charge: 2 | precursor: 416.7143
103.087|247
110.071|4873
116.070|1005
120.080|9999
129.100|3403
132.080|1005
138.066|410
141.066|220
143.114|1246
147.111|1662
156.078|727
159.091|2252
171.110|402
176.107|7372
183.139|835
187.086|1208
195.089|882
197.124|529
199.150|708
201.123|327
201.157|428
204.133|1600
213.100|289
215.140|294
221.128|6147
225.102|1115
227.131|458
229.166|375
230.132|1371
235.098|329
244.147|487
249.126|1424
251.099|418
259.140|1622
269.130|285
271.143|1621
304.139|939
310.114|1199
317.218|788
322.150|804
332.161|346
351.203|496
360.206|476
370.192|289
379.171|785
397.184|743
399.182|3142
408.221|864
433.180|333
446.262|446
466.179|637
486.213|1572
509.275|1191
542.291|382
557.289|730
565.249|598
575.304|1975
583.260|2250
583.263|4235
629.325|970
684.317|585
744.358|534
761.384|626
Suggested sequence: AWEELGK (fairly high, 90%)
Chemical formula: C38H57N9O12
Precursor neutral mass: 831.414 Da
Order not shown by the fragments: none
Ion assignments: y1 (147.111), Imm-W (159.091), y2 (204.133), a2 (230.132), y3 (317.218), y4 (446.262), y5-H2O (557.289), y5 (575.304), y6-NH3 (744.358), y6 (761.384)

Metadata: The protease here was trypsin.